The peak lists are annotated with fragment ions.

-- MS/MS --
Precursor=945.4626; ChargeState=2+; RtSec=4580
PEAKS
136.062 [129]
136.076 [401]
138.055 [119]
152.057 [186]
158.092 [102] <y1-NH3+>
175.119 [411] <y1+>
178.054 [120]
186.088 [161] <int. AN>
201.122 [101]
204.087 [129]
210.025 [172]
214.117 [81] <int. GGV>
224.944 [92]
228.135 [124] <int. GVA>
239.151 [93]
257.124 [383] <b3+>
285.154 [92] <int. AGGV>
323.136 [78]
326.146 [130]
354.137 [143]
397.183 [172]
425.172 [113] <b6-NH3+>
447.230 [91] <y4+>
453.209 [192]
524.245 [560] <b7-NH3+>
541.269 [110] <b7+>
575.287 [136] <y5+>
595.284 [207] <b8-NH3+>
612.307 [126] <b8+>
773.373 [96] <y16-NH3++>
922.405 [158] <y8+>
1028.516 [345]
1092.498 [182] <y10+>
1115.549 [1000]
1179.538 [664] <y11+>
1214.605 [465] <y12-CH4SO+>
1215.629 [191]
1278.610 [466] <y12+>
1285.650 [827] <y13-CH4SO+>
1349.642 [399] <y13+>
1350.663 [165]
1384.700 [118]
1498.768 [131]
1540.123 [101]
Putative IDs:
1) AANAGGVAVSGLEM(+15.99)AQNSAR: strong, 90%
Mods: oxidation on M14; Formula: C75H128N26O29S; Calculated monoisotopic mass: 1888.9061 Da; Bond coverage: 9 of 19; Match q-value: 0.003

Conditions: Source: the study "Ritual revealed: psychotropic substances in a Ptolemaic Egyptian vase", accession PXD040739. Experimental condition: material: archaeological vase residue (pulverized pottery); extract: SDS digest with trypsin (S-Trap). Cleaved with trypsin. Instrument = Q Exactive Plus; fragmentation = HCD.